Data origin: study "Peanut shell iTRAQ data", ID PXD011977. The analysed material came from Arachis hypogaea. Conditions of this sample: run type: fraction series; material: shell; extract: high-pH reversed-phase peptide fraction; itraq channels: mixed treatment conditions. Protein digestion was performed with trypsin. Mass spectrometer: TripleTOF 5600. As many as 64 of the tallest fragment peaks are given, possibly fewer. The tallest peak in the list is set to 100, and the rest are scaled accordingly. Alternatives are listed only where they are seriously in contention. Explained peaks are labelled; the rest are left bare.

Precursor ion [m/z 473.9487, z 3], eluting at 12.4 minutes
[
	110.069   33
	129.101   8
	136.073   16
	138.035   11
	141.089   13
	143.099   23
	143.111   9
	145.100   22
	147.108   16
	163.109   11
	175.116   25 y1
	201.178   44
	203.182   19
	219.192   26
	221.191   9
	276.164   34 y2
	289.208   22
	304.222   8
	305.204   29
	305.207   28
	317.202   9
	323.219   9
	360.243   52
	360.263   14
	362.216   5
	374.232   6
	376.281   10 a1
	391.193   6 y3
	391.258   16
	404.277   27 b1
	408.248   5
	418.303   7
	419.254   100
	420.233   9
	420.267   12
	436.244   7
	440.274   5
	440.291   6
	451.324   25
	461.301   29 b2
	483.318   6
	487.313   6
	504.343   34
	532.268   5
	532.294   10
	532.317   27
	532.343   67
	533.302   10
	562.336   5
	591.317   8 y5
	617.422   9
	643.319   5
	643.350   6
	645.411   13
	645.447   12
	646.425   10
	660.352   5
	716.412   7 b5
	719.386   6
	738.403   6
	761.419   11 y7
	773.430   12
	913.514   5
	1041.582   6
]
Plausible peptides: {"(itraq8)-VGPTGLTVDTR": "high"}
PTMs: an iTRAQ 8-plex tag on the N-terminus
Calculated mass: 1418.8036 Da
Mass error: +14.5 ppm
Intensity explained: 15%
Bond coverage: 8 of 10
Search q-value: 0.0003
Precursor neutral mass: 1418.824 Da
Stretches of unproven order: P3-T4, T7-V8